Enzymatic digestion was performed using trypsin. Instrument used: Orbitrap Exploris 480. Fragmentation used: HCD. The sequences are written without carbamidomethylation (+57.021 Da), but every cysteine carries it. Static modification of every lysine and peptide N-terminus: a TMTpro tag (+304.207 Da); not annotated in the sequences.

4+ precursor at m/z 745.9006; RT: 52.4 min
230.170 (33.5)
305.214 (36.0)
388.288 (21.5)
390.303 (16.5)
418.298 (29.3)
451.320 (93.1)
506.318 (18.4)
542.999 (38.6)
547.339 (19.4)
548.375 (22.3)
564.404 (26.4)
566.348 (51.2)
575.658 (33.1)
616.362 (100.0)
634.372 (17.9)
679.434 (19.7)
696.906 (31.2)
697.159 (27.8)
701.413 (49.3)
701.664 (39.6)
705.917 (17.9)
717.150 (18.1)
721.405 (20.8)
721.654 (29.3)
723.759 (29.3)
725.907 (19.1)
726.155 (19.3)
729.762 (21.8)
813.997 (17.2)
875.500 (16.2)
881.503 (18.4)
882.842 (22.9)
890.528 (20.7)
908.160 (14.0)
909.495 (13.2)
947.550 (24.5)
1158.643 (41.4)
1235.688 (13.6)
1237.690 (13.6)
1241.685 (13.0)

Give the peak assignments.
451.320 = y1 +K, 566.348 = y2 +D, 679.434 = y3 +I, 890.528 = y5 +PN, 947.550 = y6 +G, 1158.643 = y8 +PN, 418.298 = b1 +I, 547.339 = b2 +E, 1241.685 = y9-H3PO4, 616.362 = b3-H3PO4, 390.303 = a1, 721.405 = parent-H3PO4^4, 305.214 = tag ion, 721.654 = parent-H3PO4^4 isotope

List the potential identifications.
IES(+79.97)PKLERT(+79.97)PNGPNIDK
ID confidence: very high

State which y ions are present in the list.
y1, y2, y3, y5, y6 and y8.

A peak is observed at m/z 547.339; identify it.
The peak at m/z 547.339 is b2: the first 2 residues (IE), charge 1+.

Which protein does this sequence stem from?
Heat shock protein 105 kDa (HSPH1, Q92598), residues 807 to 823.